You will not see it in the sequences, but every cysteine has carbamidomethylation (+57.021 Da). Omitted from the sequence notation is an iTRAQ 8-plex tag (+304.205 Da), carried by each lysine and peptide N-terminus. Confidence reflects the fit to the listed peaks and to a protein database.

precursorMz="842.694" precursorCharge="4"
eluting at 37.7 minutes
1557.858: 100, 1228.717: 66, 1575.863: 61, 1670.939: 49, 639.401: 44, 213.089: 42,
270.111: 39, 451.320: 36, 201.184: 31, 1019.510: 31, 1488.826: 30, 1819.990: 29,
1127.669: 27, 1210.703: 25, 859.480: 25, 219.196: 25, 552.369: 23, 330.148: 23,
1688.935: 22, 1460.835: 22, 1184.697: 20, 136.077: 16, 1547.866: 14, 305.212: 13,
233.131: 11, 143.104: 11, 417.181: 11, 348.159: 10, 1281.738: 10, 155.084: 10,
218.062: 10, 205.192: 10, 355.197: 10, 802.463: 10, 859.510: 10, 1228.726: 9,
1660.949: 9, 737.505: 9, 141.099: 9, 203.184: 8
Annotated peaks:
451.32,y1 +K
552.37,y2 +T
639.40,y3 +S
802.46,y4 +Y
859.48,y5 +G
1019.51,y6 +C
737.51,b1 +K
1127.67,b5
1228.72,b6 +T
1488.83,b8 +PY
1575.86,b9 +S
1688.94,b10 +I
1819.99,b11 +M
1210.70,b6-H2O
1557.86,b9-H2O
1670.94,b10-H2O
1460.84,a8
1547.87,a9
1660.95,a10
155.08,GP internal
213.09,PD internal
270.11,GPD internal
330.15,PYS-H2O internal
348.16,PYS internal
417.18,FGPD internal
136.08,imm Y
305.21,tag ion
Interpretation: KFGGETPYSIMFGPDICGYSTK [99%]
Modifications: only the fixed ones | Matched intensity: 82% | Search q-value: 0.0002 | Residues the ladder does not order: F2-E5, P7-Y8, F12-I16

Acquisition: Sample organism: Arachis hypogaea. The sample: run type: fraction series; material: shell; extract: high-pH reversed-phase peptide fraction; itraq channels: mixed treatment conditions. Protease: trypsin. The instrument was TripleTOF 5600.